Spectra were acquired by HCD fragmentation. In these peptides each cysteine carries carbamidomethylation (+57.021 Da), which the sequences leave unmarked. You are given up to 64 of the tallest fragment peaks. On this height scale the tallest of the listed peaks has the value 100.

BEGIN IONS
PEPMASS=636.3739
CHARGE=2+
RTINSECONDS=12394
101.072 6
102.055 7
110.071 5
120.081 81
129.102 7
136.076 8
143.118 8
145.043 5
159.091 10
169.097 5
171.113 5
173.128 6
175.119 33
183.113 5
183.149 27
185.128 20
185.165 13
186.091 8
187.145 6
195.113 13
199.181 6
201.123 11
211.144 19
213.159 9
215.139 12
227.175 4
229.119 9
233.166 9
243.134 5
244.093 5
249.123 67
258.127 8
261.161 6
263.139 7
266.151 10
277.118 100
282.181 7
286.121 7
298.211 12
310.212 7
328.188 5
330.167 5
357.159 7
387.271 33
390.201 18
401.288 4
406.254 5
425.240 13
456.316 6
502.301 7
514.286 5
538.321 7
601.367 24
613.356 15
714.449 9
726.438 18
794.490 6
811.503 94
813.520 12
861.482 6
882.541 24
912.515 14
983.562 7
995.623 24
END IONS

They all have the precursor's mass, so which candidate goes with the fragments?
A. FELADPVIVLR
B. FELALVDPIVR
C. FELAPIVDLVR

Answer: C
Matched b and y ions: 8 for A, 8 for B and 11 for C.

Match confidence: very high, 99%
Marked peaks:
| m/z | ion |
|---|---|
| 102.055 | imm E |
| 120.081 | imm F |
| 169.097 | internal-AP |
| 175.119 | y1 |
| 183.149 | internal-PI-28 |
| 185.128 | internal-LA |
| 185.165 | internal-IV-28 |
| 201.123 | internal-DL-28 |
| 211.144 | internal-PI |
| 213.159 | internal-IV |
| 215.139 | internal-EL-28 |
| 229.119 | internal-DL |
| 243.134 | internal-EL |
| 249.123 | a2 |
| 277.118 | b2 |
| 282.181 | internal-LAP |
| 310.212 | internal-PIV |
| 328.188 | internal-IVD |
| 387.271 | y3 |
| 390.201 | b3 |
| 406.254 | y7^2 |
| 425.240 | internal-PIVD |
| 502.301 | y4 |
| 538.321 | internal-PIVDL |
| 601.367 | y5 |
| 714.449 | y6 |
| 811.503 | y7 |
| 882.541 | y8 |
| 995.623 | y9 |